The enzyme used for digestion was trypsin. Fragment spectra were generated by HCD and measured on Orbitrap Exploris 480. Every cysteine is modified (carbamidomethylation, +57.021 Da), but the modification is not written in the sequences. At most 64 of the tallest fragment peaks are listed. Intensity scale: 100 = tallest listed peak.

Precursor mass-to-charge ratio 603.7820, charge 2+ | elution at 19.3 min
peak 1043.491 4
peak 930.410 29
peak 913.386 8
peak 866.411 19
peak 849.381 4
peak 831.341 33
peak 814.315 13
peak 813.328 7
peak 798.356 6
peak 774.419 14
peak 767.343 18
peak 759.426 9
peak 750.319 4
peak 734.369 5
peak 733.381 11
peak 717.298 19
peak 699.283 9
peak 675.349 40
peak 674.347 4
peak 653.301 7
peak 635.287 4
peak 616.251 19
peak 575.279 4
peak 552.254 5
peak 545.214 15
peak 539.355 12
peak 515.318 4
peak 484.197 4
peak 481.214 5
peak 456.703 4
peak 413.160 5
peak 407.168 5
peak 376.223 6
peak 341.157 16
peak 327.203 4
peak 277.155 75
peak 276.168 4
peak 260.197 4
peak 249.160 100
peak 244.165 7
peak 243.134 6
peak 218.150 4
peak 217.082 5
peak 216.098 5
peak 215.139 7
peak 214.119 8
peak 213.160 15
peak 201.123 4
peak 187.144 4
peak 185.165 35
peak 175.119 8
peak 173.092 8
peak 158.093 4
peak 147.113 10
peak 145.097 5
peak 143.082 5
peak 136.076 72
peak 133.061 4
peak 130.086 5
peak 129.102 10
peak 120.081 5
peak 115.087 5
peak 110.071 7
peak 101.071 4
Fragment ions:
  133.06 y1
  341.16 y3
  545.21 y5
  616.25 y6
  717.30 y7
  831.34 y8
  930.41 y9
  1043.49 y10
  277.16 b2
  376.22 b3
  866.41 b8
  481.21 y5-CH4SO
  552.25 y6-CH4SO
  653.30 y7-CH4SO
  699.28 y7-H2O
  767.34 y8-CH4SO
  813.33 y8-H2O
  814.32 y8-NH3
  407.17 y8-H2O++
  913.39 y9-NH3
  456.70 y9-H2O++
  849.38 b8-NH3
  249.16 a2
  145.10 int(TA-CO)
  173.09 int(TA)
  185.17 int(LV-CO)
  213.16 int(LV)
  214.12 int(VN)
  216.10 int(NT)
  327.20 int(LVN)
  413.16 int(AGM[Oxidation]H)
  110.07 imm H
  136.08 imm Y
What it could be: {"YLVNTAGM[Oxidation]HAN": "99%"}
Chemical formula: C51H79N15O17S; Monoisotopic mass: 1205.5499 Da; Backbone bonds with an ion: 8 of 10; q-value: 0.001; Peptide ends: one end was not made by the enzyme; Order taken from the database: G7-M8, H9-A10